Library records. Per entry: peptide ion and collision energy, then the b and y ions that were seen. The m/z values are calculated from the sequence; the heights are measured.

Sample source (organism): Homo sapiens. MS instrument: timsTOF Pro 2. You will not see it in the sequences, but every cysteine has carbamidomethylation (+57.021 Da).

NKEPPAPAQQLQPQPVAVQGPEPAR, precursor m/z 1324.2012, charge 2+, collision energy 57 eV
372.1878; 100 "b3"
637.3304; 51 "b6"
754.3842; 41 "y7"
924.4897; 50 "y9"
1345.7223; 67 "y13"

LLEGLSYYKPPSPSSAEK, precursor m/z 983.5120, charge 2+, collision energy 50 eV
413.2395; 43 "b4"
434.2245; 61 "y4"
526.3235; 100 "b5"
618.3093; 12 "y6"
776.4189; 59 "b7"
802.3941; 39 "y8"
899.4469; 79 "y9"
1027.5419; 27 "y10"
1067.5771; 34 "b9"
1164.6299; 30 "b10"
1190.6052; 21 "y11"
1353.6685; 94 "y12"
1440.7006; 27 "y13"

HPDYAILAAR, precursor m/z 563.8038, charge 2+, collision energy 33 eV
235.1190; 81 "b2"
317.1932; 42 "y3"
350.1459; 37 "b3"
430.2773; 27 "y4"
543.3613; 60 "y5"
584.2463; 39 "b5"
614.3984; 60 "y6"
697.3304; 24 "b6"
777.4617; 93 "y7"
881.4516; 29 "b8"
892.4887; 100 "y8"
989.5414; 56 "y9"

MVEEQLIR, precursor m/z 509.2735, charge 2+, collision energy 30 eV
360.1588; 50 "b3"
401.2871; 65 "y3"
529.3456; 72 "y4"
658.3882; 69 "y5"
787.4308; 100 "y6"
886.4993; 52 "y7"

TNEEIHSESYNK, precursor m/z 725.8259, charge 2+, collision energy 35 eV
261.1557; 79 "y2"
345.1405; 93 "b3"
474.1831; 84 "b4"
511.2511; 48 "y4"
640.2937; 69 "y5"
724.3260; 19 "b6"
727.3257; 100 "y6"
811.3581; 60 "b7"
864.3846; 70 "y7"
940.4007; 81 "b8"
977.4687; 68 "y8"
1190.4960; 35 "b10"

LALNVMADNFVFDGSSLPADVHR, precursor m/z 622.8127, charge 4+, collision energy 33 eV
312.1779; 49 "y2"
347.6852; 42 "y6++"
411.2463; 52 "y3"
412.2554; 47 "b4"
511.3239; 39 "b5"
526.2732; 35 "y4"
577.2834; 100 "y11++"
597.3104; 54 "y5"
694.3631; 94 "y6"
807.4471; 14 "y7"
828.4284; 45 "b8"
894.4792; 46 "y8"
942.4713; 13 "b9"
981.5112; 40 "y9"
1038.5327; 24 "y10"
1089.5398; 25 "b10"
1153.5596; 25 "y11"